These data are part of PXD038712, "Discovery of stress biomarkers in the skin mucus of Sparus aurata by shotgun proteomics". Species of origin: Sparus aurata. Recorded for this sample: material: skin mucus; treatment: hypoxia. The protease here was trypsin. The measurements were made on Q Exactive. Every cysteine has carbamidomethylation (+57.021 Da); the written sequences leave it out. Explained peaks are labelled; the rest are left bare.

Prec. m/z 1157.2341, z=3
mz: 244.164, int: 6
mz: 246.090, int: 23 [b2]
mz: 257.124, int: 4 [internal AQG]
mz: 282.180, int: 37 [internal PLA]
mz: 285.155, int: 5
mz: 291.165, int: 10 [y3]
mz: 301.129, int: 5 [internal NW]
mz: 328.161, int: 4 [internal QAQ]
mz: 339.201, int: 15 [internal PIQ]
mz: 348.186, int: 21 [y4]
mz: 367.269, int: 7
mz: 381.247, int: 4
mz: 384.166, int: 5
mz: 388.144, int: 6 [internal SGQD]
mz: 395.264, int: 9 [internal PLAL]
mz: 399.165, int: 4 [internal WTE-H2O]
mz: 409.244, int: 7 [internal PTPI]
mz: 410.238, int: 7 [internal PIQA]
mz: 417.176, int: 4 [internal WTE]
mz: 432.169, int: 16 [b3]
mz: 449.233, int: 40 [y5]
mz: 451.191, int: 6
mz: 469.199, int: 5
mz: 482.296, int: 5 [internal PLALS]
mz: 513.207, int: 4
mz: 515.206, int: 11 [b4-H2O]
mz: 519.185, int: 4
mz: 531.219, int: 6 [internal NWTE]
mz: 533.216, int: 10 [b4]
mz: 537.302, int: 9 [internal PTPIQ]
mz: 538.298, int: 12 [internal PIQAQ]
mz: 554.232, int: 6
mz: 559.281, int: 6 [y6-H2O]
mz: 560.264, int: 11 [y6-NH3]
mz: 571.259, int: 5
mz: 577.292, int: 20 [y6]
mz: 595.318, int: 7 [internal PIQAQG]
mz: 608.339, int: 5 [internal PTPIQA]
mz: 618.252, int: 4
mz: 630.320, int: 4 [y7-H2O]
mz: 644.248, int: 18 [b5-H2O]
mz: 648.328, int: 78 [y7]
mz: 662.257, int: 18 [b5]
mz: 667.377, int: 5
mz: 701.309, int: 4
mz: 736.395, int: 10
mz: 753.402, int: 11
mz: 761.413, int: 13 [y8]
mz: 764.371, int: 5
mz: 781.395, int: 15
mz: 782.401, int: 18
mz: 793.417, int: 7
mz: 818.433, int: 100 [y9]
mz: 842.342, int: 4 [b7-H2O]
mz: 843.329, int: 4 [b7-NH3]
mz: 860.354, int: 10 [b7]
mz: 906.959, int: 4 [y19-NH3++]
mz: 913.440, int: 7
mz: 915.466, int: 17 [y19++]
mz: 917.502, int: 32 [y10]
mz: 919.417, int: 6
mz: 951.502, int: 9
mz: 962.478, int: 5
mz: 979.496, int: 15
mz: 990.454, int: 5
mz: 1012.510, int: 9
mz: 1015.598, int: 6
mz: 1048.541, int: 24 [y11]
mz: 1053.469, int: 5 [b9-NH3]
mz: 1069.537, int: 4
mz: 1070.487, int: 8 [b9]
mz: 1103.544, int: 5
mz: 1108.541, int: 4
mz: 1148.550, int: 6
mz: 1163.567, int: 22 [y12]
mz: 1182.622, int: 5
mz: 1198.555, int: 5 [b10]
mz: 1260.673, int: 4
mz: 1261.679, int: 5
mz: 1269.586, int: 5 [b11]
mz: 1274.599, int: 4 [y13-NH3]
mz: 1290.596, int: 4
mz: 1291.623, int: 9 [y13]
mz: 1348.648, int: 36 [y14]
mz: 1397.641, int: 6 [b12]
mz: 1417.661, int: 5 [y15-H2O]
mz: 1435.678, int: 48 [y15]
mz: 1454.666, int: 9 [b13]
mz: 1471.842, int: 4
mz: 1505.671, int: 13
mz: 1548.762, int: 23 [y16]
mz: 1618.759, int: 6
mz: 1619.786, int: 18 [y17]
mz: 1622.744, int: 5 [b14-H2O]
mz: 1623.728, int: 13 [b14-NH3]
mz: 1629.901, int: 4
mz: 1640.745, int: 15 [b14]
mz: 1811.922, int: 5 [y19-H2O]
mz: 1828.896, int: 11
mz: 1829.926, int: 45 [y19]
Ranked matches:
1. MNWTEPTPIQAQGWPLALSGQDMVGIAQTGSGK (high, 99%)
Error: -0.0 ppm; Intensity explained: 77%; Cleavages seen: 26 of 32; Protein: RNA helicase (DDX5, A0A671TY49); Location: 131-163; Organism: Sparus aurata; Order not fixed by the main ion series: M1-N2, P6-T7, P8-I9, P15-L16, S31-K33